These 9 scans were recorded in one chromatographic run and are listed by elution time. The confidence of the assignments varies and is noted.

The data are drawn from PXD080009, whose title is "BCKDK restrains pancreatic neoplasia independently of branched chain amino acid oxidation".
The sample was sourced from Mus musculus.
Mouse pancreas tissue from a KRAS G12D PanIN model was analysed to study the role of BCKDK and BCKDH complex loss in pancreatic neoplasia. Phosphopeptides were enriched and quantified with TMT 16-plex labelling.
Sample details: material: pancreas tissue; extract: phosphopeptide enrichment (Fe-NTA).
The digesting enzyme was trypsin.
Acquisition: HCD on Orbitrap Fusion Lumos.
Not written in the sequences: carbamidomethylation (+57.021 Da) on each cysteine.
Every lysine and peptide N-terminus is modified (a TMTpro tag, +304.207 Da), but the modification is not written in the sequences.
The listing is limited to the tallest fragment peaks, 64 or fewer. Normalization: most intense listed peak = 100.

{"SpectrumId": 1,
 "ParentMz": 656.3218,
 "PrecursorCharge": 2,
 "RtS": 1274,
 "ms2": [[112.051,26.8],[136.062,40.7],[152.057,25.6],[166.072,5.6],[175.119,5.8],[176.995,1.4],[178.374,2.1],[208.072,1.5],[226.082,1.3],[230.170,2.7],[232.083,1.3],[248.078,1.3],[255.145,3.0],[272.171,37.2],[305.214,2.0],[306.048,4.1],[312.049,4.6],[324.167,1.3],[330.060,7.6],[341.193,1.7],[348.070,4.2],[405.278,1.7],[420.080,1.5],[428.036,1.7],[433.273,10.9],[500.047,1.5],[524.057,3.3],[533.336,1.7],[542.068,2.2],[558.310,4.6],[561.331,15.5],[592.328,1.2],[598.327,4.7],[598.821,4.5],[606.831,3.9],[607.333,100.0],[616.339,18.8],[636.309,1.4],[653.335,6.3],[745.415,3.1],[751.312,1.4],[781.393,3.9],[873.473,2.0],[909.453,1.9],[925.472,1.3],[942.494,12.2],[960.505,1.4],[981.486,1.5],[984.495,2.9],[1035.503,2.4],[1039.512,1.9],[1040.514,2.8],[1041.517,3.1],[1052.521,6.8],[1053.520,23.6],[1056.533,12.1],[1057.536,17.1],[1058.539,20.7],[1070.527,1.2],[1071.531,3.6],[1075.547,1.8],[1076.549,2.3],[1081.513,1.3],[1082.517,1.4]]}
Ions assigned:
175.119	y_1 +R
272.171	y_2 +P
751.312	y_6
433.273	b_1 +Q
561.331	b_2 +Q
745.415	b_4 +PS
873.473	b_5 +Q
255.145	y_2-NH3
341.193	y_3-H3PO4
653.335	y_6-H3PO4
781.393	y_7-H3PO4
942.494	b_6-H3PO4
405.278	a_1
533.336	a_2
607.333	parent-H3PO4++
305.214	tag ion
ID: QQPSQS[Phospho]PR (0.99)
Modifications: phosphorylation on S6; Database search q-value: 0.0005; Observed mass: 1310.629 Da

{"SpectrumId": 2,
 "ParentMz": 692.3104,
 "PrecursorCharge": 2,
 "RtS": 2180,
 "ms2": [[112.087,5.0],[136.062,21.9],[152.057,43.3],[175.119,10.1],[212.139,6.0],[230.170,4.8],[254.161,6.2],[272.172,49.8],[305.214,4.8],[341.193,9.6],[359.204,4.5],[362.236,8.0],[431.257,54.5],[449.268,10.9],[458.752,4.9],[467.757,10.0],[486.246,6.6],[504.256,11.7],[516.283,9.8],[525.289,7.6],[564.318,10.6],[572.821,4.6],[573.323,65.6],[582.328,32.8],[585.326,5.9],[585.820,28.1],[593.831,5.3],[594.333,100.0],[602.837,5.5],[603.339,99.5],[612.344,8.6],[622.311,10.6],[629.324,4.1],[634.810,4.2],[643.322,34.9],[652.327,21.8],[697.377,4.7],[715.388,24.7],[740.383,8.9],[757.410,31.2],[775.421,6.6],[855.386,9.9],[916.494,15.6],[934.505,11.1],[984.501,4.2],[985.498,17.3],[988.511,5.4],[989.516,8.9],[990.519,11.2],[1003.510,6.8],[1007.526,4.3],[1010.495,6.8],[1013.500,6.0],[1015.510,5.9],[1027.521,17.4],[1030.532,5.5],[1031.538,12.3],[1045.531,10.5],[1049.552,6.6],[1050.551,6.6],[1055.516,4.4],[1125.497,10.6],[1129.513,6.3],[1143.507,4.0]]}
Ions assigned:
175.119	y_1 +R
272.172	y_2 +P
855.386	y_6
362.236	b_1 +G
254.161	y_2-H2O
341.193	y_3-H3PO4
504.256	y_4-H3PO4
757.410	y_6-H3PO4
431.257	b_2-H3PO4
643.322	parent-H3PO4++
112.087	immonium R-NH3
305.214	tag ion
ID: GS[Phospho]PRYS[Phospho]PR (0.99)
Modifications: phosphorylation on S2 and phosphorylation on S6; Observed mass: 1382.606 Da

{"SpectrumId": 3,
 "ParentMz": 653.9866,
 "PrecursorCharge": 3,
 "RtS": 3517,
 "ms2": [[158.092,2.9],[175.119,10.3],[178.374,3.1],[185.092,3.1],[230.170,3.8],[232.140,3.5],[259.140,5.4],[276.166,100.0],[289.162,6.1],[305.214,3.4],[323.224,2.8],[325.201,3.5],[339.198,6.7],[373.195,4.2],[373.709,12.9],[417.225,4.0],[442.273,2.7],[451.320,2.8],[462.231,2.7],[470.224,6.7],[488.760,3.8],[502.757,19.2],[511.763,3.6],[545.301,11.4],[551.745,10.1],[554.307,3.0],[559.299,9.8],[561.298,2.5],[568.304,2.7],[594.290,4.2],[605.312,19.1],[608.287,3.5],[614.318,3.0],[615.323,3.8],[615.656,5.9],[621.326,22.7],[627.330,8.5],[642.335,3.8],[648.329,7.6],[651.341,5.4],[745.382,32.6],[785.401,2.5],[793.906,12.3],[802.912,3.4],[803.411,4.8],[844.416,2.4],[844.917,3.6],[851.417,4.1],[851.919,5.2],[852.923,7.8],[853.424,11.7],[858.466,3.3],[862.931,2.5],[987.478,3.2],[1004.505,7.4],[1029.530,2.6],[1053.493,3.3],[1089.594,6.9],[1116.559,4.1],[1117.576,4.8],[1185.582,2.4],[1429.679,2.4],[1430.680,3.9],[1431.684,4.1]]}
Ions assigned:
175.119	y_1 +R
276.166	y_2 +T
462.231	y_4 +AD
561.298	y_5 +V
648.329	y_6 +S
745.382	y_7 +P
373.195	y_7++
858.466	y_8 +L
1029.530	y_10 +GN
1116.559	y_11 +S
339.198	b_3++ +RSE
551.745	b_7++
608.287	b_8++ +L
158.092	y_1-NH3
259.140	y_2-NH3
1185.582	y_12-H3PO4
373.709	b_4-H3PO4++
417.225	b_5-H3PO4++
1004.505	b_7-H3PO4
502.757	b_7-H3PO4++
559.299	b_8-H3PO4++
651.341	b_10-H3PO4++
793.906	b_13-H3PO4++
621.326	parent-H3PO4+++
185.092	int(PS)
470.224	int(PSVAD)
305.214	tag ion
ID: RSES[Phospho]SGNLPSVADTR (0.98)
Modifications: phosphorylation on S4; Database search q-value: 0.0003; Observed mass: 1958.938 Da

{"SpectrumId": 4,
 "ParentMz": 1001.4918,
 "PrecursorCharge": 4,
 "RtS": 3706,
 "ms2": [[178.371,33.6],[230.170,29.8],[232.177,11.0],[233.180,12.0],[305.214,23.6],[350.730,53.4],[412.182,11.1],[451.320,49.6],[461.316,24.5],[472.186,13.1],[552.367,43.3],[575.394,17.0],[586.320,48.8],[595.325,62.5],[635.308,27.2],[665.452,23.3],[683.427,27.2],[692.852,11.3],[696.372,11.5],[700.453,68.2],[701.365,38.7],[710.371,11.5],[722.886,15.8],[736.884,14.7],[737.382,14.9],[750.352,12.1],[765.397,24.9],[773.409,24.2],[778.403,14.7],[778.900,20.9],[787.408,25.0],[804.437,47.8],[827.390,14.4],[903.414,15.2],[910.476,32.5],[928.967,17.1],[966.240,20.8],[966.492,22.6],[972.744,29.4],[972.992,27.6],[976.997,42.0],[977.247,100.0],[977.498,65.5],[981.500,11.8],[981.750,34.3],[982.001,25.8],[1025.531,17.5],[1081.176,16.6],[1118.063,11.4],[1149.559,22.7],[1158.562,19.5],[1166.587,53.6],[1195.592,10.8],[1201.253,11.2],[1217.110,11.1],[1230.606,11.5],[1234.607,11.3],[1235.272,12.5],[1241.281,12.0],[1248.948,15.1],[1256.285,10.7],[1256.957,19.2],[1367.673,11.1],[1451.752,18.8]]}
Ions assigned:
451.320	y_1 +K
552.367	y_2 +T
665.452	y_3 +L
1451.752	y_12
804.437	y_13++ +R
910.476	y_15++ +PD
1118.063	y_19++
1166.587	y_20++ +P
1217.110	y_21++ +T
1367.673	y_24++ +TEA
461.316	b_1 +R
635.308	b_7++
750.352	b_9++ +TE
700.453	b_3-H3PO4
350.730	b_3-H3PO4++
586.320	b_7-H3PO4++
701.365	b_9-H3PO4++
736.884	b_10-H3PO4++
787.408	b_11-H3PO4++
827.390	b_11-H2O++
928.967	b_14-H3PO4++
1149.559	b_18-H3PO4++
976.997	parent-H3PO4++++
412.182	int(PGEQ)
472.186	int(PMQD)
305.214	tag ion
737.382	b_10-H3PO4++ isotope
977.247	parent-H3PO4++++ isotope
977.498	parent-H3PO4++++ 2nd isotope
ID: RRT[Phospho]PMQDTEATPGEQTPDRPQSGSGGSELTK (0.90)
Modifications: phosphorylation on T3; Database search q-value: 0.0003; Observed mass: 4001.938 Da

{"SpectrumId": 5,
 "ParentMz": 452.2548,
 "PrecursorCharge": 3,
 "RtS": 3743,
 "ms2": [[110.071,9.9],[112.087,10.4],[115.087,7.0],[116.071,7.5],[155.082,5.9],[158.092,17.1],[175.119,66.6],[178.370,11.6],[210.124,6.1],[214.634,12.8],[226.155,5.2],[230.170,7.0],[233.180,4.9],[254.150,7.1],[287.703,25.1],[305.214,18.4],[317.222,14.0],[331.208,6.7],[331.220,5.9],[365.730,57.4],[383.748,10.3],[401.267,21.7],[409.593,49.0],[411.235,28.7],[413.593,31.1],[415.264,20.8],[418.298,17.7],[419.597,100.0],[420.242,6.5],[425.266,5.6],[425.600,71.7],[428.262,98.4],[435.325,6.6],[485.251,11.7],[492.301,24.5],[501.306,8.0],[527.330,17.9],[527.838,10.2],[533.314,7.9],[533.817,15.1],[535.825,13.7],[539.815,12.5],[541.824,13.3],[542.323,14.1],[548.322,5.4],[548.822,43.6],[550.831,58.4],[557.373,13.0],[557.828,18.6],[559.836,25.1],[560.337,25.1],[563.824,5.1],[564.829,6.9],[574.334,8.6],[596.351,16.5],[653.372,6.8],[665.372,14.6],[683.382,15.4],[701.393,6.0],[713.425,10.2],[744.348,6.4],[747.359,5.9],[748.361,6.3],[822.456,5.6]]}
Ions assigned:
175.119	y_1 +R
331.208	y_3 +GV
428.262	y_4 +P
214.634	y_4++
527.330	y_5 +V
418.298	b_1 +L
287.703	b_2++ +R
331.220	b_3++ +S
158.092	y_1-NH3
411.235	y_4-NH3
596.351	y_6-H3PO4
683.382	y_7-H3PO4
420.242	y_8-H3PO4++
557.373	b_2-NH3
365.730	b_4-H3PO4++
415.264	b_5-H3PO4++
492.301	b_7-H3PO4++
419.597	parent-H3PO4+++
155.082	int(PG)
254.150	int(VPG)
112.087	immonium R-NH3
305.214	tag ion
ID: LRSS[Phospho]VPGVR (0.98)
Modifications: phosphorylation on S4; Observed mass: 1353.743 Da

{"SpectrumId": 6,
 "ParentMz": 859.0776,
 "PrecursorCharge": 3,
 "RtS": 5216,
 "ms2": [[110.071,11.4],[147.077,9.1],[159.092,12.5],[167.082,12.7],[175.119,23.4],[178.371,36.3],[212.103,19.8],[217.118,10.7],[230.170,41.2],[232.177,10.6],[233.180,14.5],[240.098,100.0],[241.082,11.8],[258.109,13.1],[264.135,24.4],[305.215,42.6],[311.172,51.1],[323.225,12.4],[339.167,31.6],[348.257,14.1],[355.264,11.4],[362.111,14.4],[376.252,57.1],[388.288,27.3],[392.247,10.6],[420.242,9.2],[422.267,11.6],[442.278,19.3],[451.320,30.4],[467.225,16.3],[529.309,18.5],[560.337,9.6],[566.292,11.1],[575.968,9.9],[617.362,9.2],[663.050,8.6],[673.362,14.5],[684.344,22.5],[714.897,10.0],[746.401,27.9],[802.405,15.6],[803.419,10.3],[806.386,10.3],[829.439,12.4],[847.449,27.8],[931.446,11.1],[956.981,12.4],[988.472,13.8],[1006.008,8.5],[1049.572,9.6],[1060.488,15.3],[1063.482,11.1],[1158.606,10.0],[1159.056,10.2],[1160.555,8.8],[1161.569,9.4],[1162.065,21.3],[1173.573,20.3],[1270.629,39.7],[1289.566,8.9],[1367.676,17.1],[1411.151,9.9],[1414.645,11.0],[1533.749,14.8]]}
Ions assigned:
175.119	y_1 +R
529.309	y_5
673.362	y_7 +GS
802.405	y_8 +E
931.446	y_9 +E
1060.488	y_10 +E
1173.573	y_11 +L
1270.629	y_12 +P
1367.676	y_13 +P
684.344	y_13++
376.252	b_1 +A
560.337	b_3 +PS
617.362	b_4 +G
746.401	b_5 +E
847.449	b_6 +T
1533.749	y_15-H3PO4
829.439	b_6-H2O
348.257	a_1
362.111	int(PPS[Phospho])
305.215	tag ion
ID: APSGETPPS[Phospho]PPLEEEGSPGLSR (0.95)
Modifications: phosphorylation on S9; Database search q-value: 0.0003; Observed mass: 2574.211 Da

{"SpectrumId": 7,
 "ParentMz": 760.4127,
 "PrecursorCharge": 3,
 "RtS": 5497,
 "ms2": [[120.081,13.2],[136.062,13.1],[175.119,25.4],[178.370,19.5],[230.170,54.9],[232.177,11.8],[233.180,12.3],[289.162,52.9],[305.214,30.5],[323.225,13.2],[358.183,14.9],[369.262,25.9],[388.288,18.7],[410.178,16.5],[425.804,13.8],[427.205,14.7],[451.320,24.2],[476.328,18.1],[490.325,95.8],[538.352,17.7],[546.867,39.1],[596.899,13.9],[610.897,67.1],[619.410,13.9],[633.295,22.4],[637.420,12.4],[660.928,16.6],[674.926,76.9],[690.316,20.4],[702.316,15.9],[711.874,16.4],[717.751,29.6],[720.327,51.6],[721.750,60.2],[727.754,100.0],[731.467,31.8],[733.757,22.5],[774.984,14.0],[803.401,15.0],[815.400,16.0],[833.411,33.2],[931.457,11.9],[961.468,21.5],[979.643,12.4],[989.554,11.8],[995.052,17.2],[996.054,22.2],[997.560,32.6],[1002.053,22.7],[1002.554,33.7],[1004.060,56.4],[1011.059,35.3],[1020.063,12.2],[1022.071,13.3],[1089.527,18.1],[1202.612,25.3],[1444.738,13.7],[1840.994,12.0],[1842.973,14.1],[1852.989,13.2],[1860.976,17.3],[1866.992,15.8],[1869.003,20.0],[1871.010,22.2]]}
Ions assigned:
175.119	y_1 +R
289.162	y_3 +GG
369.262	b_1++ +K
425.804	b_2++ +L
979.643	b_3 +E
490.325	b_3++
546.867	b_4++ +L
610.897	b_5++ +Q
674.926	b_6++ +Q
731.467	b_7++ +L
774.984	b_8++ +S
358.183	y_4-H3PO4
633.295	y_7-H3PO4
720.327	y_8-H3PO4
833.411	y_9-H3PO4
961.468	y_10-H3PO4
1089.527	y_11-H3PO4
1202.612	y_12-H3PO4
1444.738	y_14-H3PO4
538.352	b_4-NH3++
727.754	parent-H3PO4+++
305.214	tag ion
ID: KLELQQLSTSSS[Phospho]GGR (0.90)
Modifications: phosphorylation on S12; Observed mass: 2278.216 Da

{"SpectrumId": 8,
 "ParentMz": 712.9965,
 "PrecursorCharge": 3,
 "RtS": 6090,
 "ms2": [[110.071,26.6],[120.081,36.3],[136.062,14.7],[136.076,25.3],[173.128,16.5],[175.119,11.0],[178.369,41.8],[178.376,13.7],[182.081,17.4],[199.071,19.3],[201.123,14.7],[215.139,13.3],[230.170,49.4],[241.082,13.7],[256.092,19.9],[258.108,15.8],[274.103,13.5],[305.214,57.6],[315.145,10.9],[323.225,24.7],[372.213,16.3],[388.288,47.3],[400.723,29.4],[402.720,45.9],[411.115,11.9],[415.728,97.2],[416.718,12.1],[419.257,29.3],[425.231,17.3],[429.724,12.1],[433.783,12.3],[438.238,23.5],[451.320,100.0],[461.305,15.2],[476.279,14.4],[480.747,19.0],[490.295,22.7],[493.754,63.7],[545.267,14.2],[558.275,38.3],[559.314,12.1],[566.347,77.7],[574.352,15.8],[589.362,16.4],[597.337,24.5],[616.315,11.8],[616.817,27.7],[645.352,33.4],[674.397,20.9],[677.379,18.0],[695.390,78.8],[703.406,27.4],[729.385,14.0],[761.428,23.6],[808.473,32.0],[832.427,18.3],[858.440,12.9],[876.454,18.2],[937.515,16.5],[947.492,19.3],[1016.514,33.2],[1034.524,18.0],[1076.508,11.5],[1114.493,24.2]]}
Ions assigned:
451.320	y_1 +K
566.347	y_2 +D
695.390	y_3 +E
808.473	y_4 +L
937.515	y_5 +E
419.257	b_1 +N
490.295	b_2 +A
677.379	y_3-H2O
559.314	b_3-H3PO4
120.081	immonium F
305.214	tag ion
ID: NAS[Phospho]TS[Phospho]FQELEDK (0.60) / NAS[Phospho]T[Phospho]SFQELEDK (0.30) / NAST[Phospho]S[Phospho]FQELEDK (0.10)
The doubt is over which residue is modified.
Observed mass: 2135.968 Da

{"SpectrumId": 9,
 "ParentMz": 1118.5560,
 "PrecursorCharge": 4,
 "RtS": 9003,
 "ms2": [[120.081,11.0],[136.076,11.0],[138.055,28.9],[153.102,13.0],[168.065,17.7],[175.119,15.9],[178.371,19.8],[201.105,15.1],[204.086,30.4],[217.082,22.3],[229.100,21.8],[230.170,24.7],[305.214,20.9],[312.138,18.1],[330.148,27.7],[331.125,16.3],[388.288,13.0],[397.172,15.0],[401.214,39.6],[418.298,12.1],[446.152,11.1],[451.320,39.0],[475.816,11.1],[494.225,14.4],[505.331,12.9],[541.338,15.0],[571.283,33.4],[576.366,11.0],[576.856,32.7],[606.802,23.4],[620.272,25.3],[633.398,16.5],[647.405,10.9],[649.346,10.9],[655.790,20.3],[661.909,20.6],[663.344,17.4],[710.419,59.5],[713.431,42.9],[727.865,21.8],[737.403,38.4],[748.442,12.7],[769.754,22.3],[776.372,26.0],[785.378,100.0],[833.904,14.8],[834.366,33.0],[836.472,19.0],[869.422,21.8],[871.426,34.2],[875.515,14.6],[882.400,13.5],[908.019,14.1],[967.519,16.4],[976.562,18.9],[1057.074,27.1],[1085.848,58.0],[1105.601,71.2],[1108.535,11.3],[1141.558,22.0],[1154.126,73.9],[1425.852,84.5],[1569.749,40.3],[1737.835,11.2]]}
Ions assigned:
175.119	y_1 +R
401.214	y_3 +PE
710.419	y_6 +PVI
1425.852	y_9 +PWK
713.431	y_9++
1057.074	y_16++
1105.601	y_17++ +P
737.403	y_17+++
1154.126	y_18++ +P
769.754	y_18+++
620.272	b_7++
655.790	b_8++ +A
834.366	b_11++ +LED
748.442	b_4-H3PO4
1141.558	b_7-H3PO4
571.283	b_7-H3PO4++
606.802	b_8-H3PO4++
663.344	b_9-H3PO4++
727.865	b_10-H3PO4++
1569.749	b_11-H3PO4
785.378	b_11-H3PO4++
833.904	b_12-H3PO4++
1737.835	b_13-H3PO4
869.422	b_13-H3PO4++
201.105	int(PM-CO)
229.100	int(PM)
312.138	int(PMT-H2O)
330.148	int(PMT)
397.172	int(PPSD)
494.225	int(PPPSD)
120.081	immonium F
136.076	immonium Y
305.214	tag ion
ID: RAFS[Phospho]YDDALEDPAPMTPPPSDMGSIPWKPVIPER (0.90)
Modifications: phosphorylation on S4; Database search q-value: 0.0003; Observed mass: 4470.195 Da